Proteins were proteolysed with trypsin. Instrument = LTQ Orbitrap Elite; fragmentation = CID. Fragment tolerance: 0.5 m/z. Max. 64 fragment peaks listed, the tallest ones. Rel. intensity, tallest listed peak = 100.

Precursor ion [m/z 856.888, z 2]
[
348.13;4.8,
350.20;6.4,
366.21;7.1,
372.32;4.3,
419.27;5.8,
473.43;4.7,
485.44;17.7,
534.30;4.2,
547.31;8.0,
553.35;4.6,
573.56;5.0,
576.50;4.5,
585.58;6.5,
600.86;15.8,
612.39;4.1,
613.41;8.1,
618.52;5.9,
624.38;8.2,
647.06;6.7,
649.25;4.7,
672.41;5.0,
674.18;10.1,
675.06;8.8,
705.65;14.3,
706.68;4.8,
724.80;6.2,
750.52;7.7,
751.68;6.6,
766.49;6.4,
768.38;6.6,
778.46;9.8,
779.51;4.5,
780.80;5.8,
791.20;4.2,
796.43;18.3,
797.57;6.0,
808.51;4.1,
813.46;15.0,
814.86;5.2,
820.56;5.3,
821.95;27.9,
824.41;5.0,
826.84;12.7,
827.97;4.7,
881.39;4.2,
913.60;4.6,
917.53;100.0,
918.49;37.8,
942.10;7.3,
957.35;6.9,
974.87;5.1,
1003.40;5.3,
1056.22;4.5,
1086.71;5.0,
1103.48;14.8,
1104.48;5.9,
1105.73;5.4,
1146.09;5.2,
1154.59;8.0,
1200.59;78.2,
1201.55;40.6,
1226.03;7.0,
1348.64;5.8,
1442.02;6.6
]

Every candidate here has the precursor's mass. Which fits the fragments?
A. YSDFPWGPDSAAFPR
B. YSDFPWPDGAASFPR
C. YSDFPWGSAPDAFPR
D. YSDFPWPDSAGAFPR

Candidate D.

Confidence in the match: firm
Explained peaks:
419.27	y3 +FPR
547.31	y5 +GA
618.52	y6 +A
705.65	y7 +S
820.56	y8 +D
917.53	y9 +P
1103.48	y10 +W
1200.59	y11 +P
600.86	y11^2+
674.18	y12^2+ +F
366.21	b3 +YSD
796.43	b6 +FPW
473.43	y4-NH3
348.13	b3-H2O
778.46	b6-H2O
485.44	a4
768.38	a6
706.68	y7 M+1
779.51	b6-H2O M+1
797.57	b6 M+1
918.49	y9 M+1
1104.48	y10 M+1
1201.55	y11 M+1